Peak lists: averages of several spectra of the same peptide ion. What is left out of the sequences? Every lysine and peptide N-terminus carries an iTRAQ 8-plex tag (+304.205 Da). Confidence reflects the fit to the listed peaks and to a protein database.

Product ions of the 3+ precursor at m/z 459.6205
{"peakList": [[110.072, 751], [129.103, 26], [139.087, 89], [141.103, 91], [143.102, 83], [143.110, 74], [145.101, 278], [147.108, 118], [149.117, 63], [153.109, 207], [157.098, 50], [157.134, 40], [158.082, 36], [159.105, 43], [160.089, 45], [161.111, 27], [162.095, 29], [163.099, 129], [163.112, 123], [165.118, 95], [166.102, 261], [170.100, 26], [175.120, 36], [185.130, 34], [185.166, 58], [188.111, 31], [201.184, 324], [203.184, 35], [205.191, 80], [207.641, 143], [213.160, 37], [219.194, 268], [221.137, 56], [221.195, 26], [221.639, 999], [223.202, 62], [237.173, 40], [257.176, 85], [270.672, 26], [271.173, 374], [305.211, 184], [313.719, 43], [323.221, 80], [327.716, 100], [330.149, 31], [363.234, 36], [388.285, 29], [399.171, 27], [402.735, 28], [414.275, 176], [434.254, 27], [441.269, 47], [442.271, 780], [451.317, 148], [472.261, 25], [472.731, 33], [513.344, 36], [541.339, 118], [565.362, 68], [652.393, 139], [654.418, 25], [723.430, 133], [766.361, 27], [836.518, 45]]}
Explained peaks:
110.072  imm. H
157.134  internal LA-28
185.130  internal LA
185.166  internal VL-28
213.160  internal VL
221.639  b1^2+
271.173  b2^2+
305.211  cleaved tag
327.716  b3^2+
363.234  b4^2+
414.275  a1
442.271  b1
451.317  y1
513.344  a2
541.339  b2
565.362  y2
652.393  y3
654.418  b3
723.430  y4
836.518  y5
Leading candidate: HVLASNK, high
Modified residues: only the fixed ones; Theoretical neutral mass: 1375.8397 Da; Intensity explained: 55%; Backbone bonds with an ion: 6 of 6; Taxon: Escherichia coli; Order taken from the database: none

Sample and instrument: The analysed material came from Escherichia coli. Fragmentation was done with HCD.